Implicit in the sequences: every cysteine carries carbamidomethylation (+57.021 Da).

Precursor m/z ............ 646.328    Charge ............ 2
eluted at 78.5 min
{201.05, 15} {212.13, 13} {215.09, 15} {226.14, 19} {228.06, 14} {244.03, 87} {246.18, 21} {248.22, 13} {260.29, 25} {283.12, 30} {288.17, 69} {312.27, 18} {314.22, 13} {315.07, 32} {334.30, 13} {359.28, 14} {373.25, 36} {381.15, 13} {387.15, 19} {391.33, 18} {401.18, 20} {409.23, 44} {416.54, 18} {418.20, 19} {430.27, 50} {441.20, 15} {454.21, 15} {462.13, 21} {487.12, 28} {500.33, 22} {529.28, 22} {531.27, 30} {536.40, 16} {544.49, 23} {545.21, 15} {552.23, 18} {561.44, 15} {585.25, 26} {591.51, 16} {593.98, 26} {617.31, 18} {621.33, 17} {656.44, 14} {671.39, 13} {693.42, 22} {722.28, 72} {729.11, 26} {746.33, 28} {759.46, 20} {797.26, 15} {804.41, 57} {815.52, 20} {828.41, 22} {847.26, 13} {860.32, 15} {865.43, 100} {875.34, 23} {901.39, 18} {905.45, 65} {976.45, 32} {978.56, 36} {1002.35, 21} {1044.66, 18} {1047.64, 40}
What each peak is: y7 (865.43), y6 (722.28), b4-H2O (409.23), y8 (978.56), b9 (1002.35), b8 (901.39), y3 (391.33), b5-H2O (552.23), y5 (621.33), b2 (201.05), b6 (671.39), b3 (314.22)
Proposed sequence: EALLE[Methyl]TTETDR [90%]
PTMs: methylation on E5
Calculated mass: 1290.6303 Da
Explained intensity: 23%
Bonds covered: 7 of 10

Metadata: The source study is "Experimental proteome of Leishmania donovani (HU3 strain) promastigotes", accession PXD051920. Organism of origin: Leishmania donovani. Experimental condition: strain: HU3; material: promastigote cells; time: mid-logarithmic growth phase; medium: RPMI with 10% fetal bovine serum and hemin. For digestion, trypsin was used. MS/MS acquired on LTQ Orbitrap Velos. Fragment m/z values are accurate only to about 0.5.